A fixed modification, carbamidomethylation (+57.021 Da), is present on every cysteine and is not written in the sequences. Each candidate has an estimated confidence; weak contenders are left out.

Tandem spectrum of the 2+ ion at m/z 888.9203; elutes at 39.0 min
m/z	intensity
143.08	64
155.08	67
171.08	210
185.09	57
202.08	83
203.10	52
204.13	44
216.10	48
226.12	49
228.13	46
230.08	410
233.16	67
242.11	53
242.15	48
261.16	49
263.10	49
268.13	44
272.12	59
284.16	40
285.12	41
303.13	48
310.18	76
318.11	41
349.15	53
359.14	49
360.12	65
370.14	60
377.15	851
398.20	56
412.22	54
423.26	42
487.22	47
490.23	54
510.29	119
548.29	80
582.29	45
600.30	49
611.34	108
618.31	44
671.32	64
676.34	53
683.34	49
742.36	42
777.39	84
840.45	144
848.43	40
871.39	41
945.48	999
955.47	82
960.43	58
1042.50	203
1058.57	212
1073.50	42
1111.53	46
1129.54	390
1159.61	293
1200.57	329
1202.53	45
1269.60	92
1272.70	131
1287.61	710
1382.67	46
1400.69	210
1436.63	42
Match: NDFLSASSDTQTSLYK, 99%
Mods: none | Molecular formula: C76H117N19O30 | Theoretical neutral mass: 1775.8214 Da | Precursor error: +2.6 ppm | Bonds covered: 12 of 15 | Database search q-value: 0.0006 | Specificity: one end was not made by the enzyme | Order not shown by the fragments: N1-D2, T10-Q11, Y15-K16
Ion assignments: 310.18 (y2) | 423.26 (y3) | 510.29 (y4) | 611.34 (y5) | 840.45 (y7) | 955.47 (y8) | 1042.50 (y9) | 1129.54 (y10) | 1200.57 (y11) | 1287.61 (y12) | 1400.69 (y13) | 230.08 (b2) | 377.15 (b3) | 490.23 (b4) | 1111.53 (y10-18) | 1269.60 (y12-18) | 1382.67 (y13-18) | 359.14 (b3-18) | 360.12 (b3-17) | 202.08 (a2) | 349.15 (a3) | 233.16 (internal-FL-28) | 261.16 (internal-FL) | 263.10 (internal-DF)

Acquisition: The sample originates from Homo sapiens. Proteolysis: trypsin. Spectra were recorded on Orbitrap Fusion Lumos using HCD fragmentation.